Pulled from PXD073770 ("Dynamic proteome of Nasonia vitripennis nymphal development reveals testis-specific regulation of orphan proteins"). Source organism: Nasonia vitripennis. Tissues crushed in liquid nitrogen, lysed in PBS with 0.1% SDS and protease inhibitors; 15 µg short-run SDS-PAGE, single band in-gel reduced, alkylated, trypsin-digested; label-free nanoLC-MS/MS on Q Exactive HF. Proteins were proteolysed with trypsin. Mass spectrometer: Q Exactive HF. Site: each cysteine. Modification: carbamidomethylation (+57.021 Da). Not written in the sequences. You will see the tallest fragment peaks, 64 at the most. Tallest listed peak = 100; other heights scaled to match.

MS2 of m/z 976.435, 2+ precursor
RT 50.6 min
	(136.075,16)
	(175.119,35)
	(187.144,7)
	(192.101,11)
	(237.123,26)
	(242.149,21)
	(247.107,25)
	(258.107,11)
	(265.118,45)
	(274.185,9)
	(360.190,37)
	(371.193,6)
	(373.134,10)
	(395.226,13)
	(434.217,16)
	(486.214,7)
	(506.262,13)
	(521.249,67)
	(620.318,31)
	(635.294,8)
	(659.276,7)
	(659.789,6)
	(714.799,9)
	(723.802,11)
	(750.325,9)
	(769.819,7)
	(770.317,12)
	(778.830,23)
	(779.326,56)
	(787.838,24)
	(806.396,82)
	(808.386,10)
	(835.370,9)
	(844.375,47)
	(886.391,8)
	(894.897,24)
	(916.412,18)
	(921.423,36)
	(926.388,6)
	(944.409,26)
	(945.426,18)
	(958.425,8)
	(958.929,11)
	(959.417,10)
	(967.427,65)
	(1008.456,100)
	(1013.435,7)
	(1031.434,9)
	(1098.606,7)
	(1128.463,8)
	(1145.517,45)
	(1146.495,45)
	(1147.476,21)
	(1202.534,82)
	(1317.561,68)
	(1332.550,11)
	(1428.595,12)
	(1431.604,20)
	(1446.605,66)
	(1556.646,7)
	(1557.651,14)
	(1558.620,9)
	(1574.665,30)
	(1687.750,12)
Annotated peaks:
175.119,y(1)
274.185,y(2)
434.217,y(3)
521.249,y(4)
620.318,y(5)
806.396,y(6)
921.423,y(7)
1008.456,y(8)
1145.517,y(9)
1202.534,y(10)
1317.561,y(11)
659.276,y(11)++
1446.605,y(12)
723.802,y(12)++
1574.665,y(13)
787.838,y(13)++
1687.750,y(14)
844.375,y(14)++
894.897,y(15)++
265.118,b(2)
506.262,b(4)
635.294,b(5)
750.325,b(6)
944.409,b(8)
1031.434,b(9)
1332.550,b(11)
1431.604,b(12)
1428.595,y(12)-H2O
714.799,y(12)-H2O++
1556.646,y(13)-H2O
1557.651,y(13)-NH3
778.830,y(13)-H2O++
779.326,y(13)-NH3++
835.370,y(14)-H2O++
886.391,y(15)-NH3++
247.107,b(2)-H2O
360.190,b(3)-H2O
926.388,b(8)-H2O
1013.435,b(9)-H2O
1128.463,b(10)-H2O
237.123,a(2)
916.412,a(8)
967.427,precursor-H2O++
242.149,int. IQ
258.107,int. QE
371.193,int. IQE
373.134,int. QED
136.075,imm(Y)
Putative IDs:
  YTIQEDGHSDWVSCVR	99%
Calculated mass: 1950.8530 Da | Matched intensity: 87% | Protein match: Small ribosomal subunit protein RACK1 (100117752, A0A7M7QRJ8) | Organism: Nasonia vitripennis | Observed mass: 1950.855 Da | Order not shown by the fragments: none